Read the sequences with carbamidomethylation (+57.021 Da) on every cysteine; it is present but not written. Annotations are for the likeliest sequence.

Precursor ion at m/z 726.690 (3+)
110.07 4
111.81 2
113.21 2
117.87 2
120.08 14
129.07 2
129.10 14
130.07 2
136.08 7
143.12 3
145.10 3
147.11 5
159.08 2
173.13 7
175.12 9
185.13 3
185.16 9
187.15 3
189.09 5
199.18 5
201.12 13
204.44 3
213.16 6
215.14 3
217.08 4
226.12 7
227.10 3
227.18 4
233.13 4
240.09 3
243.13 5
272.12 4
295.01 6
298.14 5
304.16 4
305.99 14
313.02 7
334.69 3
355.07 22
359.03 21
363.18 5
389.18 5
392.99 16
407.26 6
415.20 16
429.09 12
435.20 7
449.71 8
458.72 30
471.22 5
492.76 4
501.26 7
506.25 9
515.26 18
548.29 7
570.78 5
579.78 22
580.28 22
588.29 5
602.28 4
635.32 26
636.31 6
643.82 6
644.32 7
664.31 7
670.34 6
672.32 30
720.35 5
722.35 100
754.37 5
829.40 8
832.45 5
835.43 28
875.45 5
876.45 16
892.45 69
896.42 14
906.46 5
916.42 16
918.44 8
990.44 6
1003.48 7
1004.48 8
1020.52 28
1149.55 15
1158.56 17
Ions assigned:
110.07 imm. H
173.13 internal SL-CO
175.12 y1
187.15 internal TI-CO
201.12 internal SL
215.14 internal TI
226.12 b2
243.13 internal LE
304.16 y2
363.18 b3
415.20 b7 2+
435.20 y3
449.71 b8-H2O 2+
458.72 b8 2+
506.25 b9-H2O 2+
515.26 b9 2+
548.29 y4
570.78 b10-H2O 2+
579.78 b10 2+
580.28 b10 2+ 13C
635.32 y5
643.82 b11 2+
644.32 b11 2+ 13C
672.32 b12 2+
720.35 b13-NH3 2+
722.35 y6
829.40 b7
835.43 y7
892.45 y8
916.42 b8
1003.48 y9-NH3
1004.48 y9-NH3 13C
1020.52 y9
1149.55 y10
1158.56 b10
Best candidate: PQHHTIDSLEQGISSLMER
Confidence: firm, 99%
Chemical formula: C91H148N28O32S; Bonds covered: 14 of 18; Protein: Dixin (DIXDC1, Q155Q3); Position in protein: 532-550; Organism: Homo sapiens; Measured neutral mass: 2177.048 Da

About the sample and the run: The sample was taken from Homo sapiens. Dissociation method: HCD.